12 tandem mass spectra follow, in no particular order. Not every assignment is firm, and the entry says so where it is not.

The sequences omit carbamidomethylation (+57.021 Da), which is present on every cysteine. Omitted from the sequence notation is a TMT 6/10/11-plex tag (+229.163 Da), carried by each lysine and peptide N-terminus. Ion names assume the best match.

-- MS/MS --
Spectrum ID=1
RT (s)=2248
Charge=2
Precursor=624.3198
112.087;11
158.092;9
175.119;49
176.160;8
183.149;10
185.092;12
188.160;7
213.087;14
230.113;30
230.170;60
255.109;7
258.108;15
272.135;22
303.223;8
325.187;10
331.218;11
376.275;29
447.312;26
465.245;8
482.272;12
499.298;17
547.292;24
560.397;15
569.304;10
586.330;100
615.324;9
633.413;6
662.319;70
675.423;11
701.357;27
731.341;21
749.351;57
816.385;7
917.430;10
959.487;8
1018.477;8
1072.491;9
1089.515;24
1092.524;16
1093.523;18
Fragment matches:
R-NH3 immonium 112.09
y1-NH3 158.09
y1 175.12
internal SP 185.09
cleaved tag 230.17
y2-NH3 272.14
a1 303.22
internal PLN 325.19
b1 331.22
y4-NH3 482.27
y4 499.30
b3 547.29
y5-NH3 569.30
y5 586.33
prec-H2O++ 615.32
b4 662.32
y6 701.36
b5-H2O 731.34
b5 749.35
y7 816.39
y8 917.43
b7 959.49
Sequence: TTDDSPLNR, 90%

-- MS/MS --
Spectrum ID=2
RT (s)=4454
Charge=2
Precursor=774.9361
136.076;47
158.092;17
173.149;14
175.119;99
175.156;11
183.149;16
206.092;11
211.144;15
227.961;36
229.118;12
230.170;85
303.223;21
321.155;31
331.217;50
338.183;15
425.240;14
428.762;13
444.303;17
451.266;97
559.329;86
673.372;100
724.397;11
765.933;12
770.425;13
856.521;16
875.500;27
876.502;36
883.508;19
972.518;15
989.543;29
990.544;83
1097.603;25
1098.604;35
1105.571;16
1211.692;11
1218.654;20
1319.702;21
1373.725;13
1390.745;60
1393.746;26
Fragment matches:
Y immonium 136.08
y1-NH3 158.09
y1 175.12
internal PI-CO 183.15
internal PI 211.14
internal ID 229.12
cleaved tag 230.17
a1 303.22
y2-NH3 321.16
b1 331.22
y2 338.18
internal PIVD 425.24
b2 444.30
y3 451.27
b3 559.33
b4 673.37
b5 770.43
y7 875.50
y7 isotope 876.50
b6 883.51
y8-NH3 972.52
y8 989.54
y8 isotope 990.54
b8 1097.60
b8 isotope 1098.60
Sequence: TIDNPIVDLYR selected as M+1, 99%

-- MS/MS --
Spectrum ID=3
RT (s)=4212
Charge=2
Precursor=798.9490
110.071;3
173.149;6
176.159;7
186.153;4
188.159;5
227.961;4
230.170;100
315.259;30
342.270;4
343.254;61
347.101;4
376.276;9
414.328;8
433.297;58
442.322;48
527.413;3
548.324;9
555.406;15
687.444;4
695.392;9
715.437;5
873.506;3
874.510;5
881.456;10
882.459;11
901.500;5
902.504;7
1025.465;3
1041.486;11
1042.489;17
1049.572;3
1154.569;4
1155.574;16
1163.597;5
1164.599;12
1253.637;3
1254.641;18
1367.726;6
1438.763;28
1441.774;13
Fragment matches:
cleaved tag 230.17
a1 315.26
b1 343.25
internal CGE 347.10
y1 376.28
a2 414.33
y2 433.30
b2 442.32
a3 527.41
y3 548.32
b3 555.41
a4 687.44
y4 695.39
b4 715.44
a6 873.51
a6 isotope 874.51
y6 881.46
y6 isotope 882.46
b6 901.50
b6 isotope 902.50
y7 1041.49
y7 isotope 1042.49
y8 1154.57
y8 isotope 1155.57
b8 1163.60
b8 isotope 1164.60
y9 1253.64
y9 isotope 1254.64
Sequence: IVICGEFDGK selected as M+1, 99%

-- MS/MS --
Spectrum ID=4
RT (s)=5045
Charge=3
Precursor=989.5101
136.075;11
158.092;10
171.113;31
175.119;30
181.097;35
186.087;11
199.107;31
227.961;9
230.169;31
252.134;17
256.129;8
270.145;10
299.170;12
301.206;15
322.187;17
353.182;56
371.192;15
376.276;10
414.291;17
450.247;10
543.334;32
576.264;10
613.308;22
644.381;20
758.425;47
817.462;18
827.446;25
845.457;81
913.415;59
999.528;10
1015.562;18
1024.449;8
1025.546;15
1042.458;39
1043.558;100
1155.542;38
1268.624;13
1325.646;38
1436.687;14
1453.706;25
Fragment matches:
Y immonium 136.08
y1-NH3 158.09
internal GL 171.11
y1 175.12
internal PT-H2O 181.10
internal QG 186.09
internal PT 199.11
cleaved tag 230.17
internal PTA-H2O 252.13
internal PTA 270.15
internal QGL 299.17
b1 301.21
y2 322.19
internal TPTA 371.19
b2 414.29
y3 450.25
b3 543.33
y4 613.31
b4 644.38
b5 758.43
a6 817.46
b6-H2O 827.45
b6 845.46
y7 913.42
a8 1015.56
y8-H2O 1024.45
b8-H2O 1025.55
y8 1042.46
b8 1043.56
y9 1155.54
y10 1268.62
y11 1325.65
y12-NH3 1436.69
y12 1453.71
Sequence: ALETNSPTPTATVQGLIEGNEYQFR selected as M+1, 99%

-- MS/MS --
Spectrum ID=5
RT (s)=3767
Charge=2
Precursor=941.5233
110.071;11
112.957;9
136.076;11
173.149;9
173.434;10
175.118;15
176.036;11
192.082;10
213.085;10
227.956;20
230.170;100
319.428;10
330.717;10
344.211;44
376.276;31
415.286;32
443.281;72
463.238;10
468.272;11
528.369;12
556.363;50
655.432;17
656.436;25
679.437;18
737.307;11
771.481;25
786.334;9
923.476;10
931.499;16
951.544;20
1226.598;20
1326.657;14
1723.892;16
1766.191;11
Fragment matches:
cleaved tag 230.17
b1 344.21
y1 376.28
a2 415.29
b2 443.28
a3 528.37
b3 556.36
b4 655.43
b4 isotope 656.44
y4 679.44
y7 951.54
y9 1226.60
Sequence: NVIVCDNGTGFVK selected as M+1, 99%

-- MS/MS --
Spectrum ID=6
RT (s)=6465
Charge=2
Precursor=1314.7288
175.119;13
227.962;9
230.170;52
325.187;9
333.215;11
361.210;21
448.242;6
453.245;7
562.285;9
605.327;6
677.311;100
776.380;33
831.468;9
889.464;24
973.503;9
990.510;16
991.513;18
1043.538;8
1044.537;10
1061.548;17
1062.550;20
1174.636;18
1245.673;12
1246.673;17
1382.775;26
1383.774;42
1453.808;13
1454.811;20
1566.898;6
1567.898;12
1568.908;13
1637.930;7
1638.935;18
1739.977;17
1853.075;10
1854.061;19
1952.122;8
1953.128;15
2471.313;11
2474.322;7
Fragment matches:
y1 175.12
cleaved tag 230.17
internal PLN 325.19
a1 333.22
b1 361.21
b2 448.24
internal PLNQ 453.25
b3 562.29
b4 677.31
b5 776.38
y7 831.47
b6 889.46
b7 990.51
b7 isotope 991.51
b8-H2O 1043.54
b8-H2O isotope 1044.54
b8 1061.55
b8 isotope 1062.55
b9 1174.64
b10 1245.67
b10 isotope 1246.67
y12 1382.78
y12 isotope 1383.77
y13 1453.81
y13 isotope 1454.81
y14 1566.90
y14 isotope 1567.90
y14 2nd isotope 1568.91
y15 1637.93
y15 isotope 1638.94
Sequence: MSNDVLTALAPLNQVSQLLQSR selected as M+1, 98%

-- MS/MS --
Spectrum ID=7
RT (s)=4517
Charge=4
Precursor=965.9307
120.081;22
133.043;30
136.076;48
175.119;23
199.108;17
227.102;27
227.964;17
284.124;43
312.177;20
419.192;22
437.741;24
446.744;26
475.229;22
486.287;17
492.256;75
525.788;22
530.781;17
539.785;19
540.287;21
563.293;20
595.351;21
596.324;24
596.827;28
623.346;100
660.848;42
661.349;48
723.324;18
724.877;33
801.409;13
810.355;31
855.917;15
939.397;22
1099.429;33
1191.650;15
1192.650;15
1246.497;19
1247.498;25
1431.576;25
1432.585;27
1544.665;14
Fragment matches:
F immonium 120.08
C(cam) immonium 133.04
Y immonium 136.08
y1 175.12
internal PE-CO 199.11
internal PE 227.10
internal PEG 284.12
b5++ 312.18
b8-H2O++ 437.74
b8++ 446.74
y4-NH3 475.23
b4 486.29
y4 492.26
b9-H2O++ 530.78
b9++ 539.79
b9++ isotope 540.29
y5 563.29
a5 595.35
b10++ 596.32
b10++ isotope 596.83
b5 623.35
b11++ 660.85
b11++ isotope 661.35
y6 723.32
b12++ 724.88
y7 810.36
y8 939.40
y9 1099.43
b10 1191.65
b10 isotope 1192.65
y10 1246.50
y10 isotope 1247.50
y12 1431.58
y12 isotope 1432.59
y13 1544.67
Sequence: GAAGHPATWIEQCTCPEGYLGQFCESCAPGYR selected as M+1, 99%

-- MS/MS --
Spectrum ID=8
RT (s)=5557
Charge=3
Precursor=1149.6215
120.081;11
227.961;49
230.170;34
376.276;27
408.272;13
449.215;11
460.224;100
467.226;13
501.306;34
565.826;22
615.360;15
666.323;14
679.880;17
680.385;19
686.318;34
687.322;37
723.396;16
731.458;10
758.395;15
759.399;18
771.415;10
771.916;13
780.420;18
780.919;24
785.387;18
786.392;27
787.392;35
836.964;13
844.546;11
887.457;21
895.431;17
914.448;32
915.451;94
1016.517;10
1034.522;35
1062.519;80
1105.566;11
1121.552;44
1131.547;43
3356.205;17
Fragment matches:
cleaved tag 230.17
y1 376.28
b3++ 408.27
b5++ 501.31
b6++ 565.83
b7++ 615.36
b8++ 679.88
b8++ isotope 680.39
b9++ 723.40
y4 731.46
b10-H2O++ 771.42
b10-H2O++ isotope 771.92
b10++ 780.42
b10++ isotope 780.92
b11++ 836.96
y5 844.55
Sequence: KLDADEVESNLLENLDEDTLNQIK selected as M+1, 85%; alternatively something unlisted, 15%

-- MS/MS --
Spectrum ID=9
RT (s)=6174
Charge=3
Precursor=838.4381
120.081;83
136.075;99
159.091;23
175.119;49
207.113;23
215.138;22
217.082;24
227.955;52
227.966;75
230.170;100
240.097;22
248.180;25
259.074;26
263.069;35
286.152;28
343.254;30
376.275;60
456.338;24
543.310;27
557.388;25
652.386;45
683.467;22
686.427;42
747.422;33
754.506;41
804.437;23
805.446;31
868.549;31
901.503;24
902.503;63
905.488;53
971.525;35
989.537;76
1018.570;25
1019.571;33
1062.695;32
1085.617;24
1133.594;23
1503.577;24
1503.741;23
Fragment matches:
y1 175.12
cleaved tag 230.17
y2-NH3 286.15
b1 343.25
b2 456.34
b3 557.39
b4 686.43
y6 747.42
y7 804.44
y7 isotope 805.45
b6 902.50
y8 905.49
b7-H2O 971.53
b7 989.54
y9 1018.57
y9 isotope 1019.57
y10 1133.59
Sequence: ILTETDSLEM(+15.99)DLTGVMTLQR selected as M+2, 99%

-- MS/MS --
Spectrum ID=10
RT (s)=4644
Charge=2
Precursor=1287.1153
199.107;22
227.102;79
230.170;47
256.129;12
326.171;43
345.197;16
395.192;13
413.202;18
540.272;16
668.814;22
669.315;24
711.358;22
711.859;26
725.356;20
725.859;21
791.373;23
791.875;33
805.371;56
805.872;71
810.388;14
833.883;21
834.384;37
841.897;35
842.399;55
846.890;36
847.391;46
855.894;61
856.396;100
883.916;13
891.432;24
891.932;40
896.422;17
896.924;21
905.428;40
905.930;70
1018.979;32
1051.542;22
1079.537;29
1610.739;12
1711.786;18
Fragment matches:
cleaved tag 230.17
internal VPE 326.17
b1 345.20
internal PEVS 413.20
b9++ 805.37
b9++ isotope 805.87
b10-H2O++ 846.89
b10-H2O++ isotope 847.39
b10++ 855.89
b10++ isotope 856.40
b11-H2O++ 896.42
b11-H2O++ isotope 896.92
b11++ 905.43
b11++ isotope 905.93
a5 1051.54
b5 1079.54
Sequence: DCGCKPCICTVPEVSSVF, 85%; alternatively something unlisted, 15%

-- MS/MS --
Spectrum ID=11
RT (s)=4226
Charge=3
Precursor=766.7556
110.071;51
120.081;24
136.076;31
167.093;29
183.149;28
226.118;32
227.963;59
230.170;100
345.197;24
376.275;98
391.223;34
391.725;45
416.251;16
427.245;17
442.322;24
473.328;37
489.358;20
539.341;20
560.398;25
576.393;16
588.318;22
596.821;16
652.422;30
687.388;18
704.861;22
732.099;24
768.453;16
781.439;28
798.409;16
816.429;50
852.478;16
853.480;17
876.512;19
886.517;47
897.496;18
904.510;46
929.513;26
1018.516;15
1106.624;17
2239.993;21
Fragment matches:
H immonium 110.07
Y immonium 136.08
cleaved tag 230.17
y1 376.28
b5++ 391.22
b5++ isotope 391.73
b2 442.32
y2 539.34
y3 652.42
b5 781.44
y12++ 816.43
b6 852.48
b6 isotope 853.48
y7 1106.62
Sequence: VLHSDAPQNPIEDLYK selected as M+1, 80%; alternatively VLHSDAPQN(+0.98)PIEDLYK, 15%
A deamidated peptide is hard to tell from a heavier isotope of the unmodified one.

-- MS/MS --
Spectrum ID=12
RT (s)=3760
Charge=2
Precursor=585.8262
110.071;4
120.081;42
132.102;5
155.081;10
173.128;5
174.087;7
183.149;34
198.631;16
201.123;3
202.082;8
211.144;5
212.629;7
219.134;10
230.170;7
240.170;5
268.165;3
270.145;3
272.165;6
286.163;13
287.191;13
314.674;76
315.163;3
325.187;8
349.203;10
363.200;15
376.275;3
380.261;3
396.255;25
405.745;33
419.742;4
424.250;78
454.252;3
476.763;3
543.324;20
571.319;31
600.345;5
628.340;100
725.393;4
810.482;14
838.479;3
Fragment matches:
H immonium 110.07
F immonium 120.08
y1 132.10
internal GP 155.08
internal NS-CO 174.09
internal PI-CO 183.15
y2-H2O 201.12
internal NS 202.08
internal PI 211.14
y2 219.13
cleaved tag 230.17
internal GPI 268.17
b1 287.19
b4++ 314.67
y3-H2O 315.16
internal PIN 325.19
b5++ 363.20
a2 396.26
b6++ 419.74
b2 424.25
b7++ 476.76
b3 571.32
a4 600.35
b4 628.34
b5 725.39
a6 810.48
b6 838.48
Sequence: GHFGPINSL, 99%

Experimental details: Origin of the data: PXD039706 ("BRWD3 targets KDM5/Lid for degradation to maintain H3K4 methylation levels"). Sample: Drosophila melanogaster. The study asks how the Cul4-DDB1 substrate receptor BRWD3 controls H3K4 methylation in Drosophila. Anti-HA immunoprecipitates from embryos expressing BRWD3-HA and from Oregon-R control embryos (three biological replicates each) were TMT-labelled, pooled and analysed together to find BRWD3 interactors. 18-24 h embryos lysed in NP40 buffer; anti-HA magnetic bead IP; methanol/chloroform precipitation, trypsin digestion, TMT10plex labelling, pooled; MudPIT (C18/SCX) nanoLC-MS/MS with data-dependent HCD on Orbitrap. Digestion enzyme: trypsin. Peptides were fragmented with HCD and the spectra were recorded on Orbitrap Fusion.